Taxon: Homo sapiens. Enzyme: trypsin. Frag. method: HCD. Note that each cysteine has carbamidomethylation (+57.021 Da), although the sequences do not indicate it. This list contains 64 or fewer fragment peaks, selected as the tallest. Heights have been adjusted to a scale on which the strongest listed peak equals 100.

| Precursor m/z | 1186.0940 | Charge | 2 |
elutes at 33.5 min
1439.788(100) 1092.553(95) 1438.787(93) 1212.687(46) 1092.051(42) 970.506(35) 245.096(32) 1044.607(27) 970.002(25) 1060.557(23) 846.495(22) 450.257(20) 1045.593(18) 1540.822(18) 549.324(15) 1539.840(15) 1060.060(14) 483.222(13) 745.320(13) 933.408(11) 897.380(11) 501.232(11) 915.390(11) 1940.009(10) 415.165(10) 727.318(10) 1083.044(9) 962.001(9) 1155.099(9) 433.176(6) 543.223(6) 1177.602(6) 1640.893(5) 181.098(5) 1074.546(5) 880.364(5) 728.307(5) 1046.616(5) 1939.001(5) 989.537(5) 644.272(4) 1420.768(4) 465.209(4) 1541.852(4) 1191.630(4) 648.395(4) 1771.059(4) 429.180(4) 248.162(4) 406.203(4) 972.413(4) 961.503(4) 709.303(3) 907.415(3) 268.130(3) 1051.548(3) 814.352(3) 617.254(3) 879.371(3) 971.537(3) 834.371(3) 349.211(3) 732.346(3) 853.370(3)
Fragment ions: 248.162 is y2, 349.211 is y3, 450.257 is y4, 549.324 is y5, 648.395 is y6, 846.495 is y8, 1044.607 is y10, 1212.687 is y12, 1438.787 is y14, 1539.840 is y15, 1640.893 is y16, 1939.001 is y19, 970.002 is y19^2+, 1092.051 is y21^2+, 433.176 is b4, 617.254 is b6, 933.408 is b9, 1420.768 is y14-H2O, 961.503 is y19-NH3^2+, 1060.060 is y21-CH4SO^2+, 1083.044 is y21-H2O^2+, 268.130 is b3-H2O, 415.165 is b4-H2O, 814.352 is b8-H2O, 915.390 is b9-H2O, 245.096 is int(PM[Oxidation]), 429.180 is int(PM[Oxidation]PS), 501.232 is int(PSNTT), 543.223 is int(PM[Oxidation]PSN), 644.272 is int(PM[Oxidation]PSNT), 970.506 is y19^2+ 13C, 1060.557 is y21-CH4SO^2+ 13C, 1092.553 is y21^2+ 13C, 1439.788 is y14 13C, 1940.009 is y19 13C
Match: STPM[Oxidation]PSNTTPEPAPTPTVVTTTK - almost certain, 99%
Mods: oxidation on M4 | Source protein: Uncharacterized protein C11orf24 (C11orf24, Q96F05) | Protein positions: 273-295 | Neutral mass: 2370.173 Da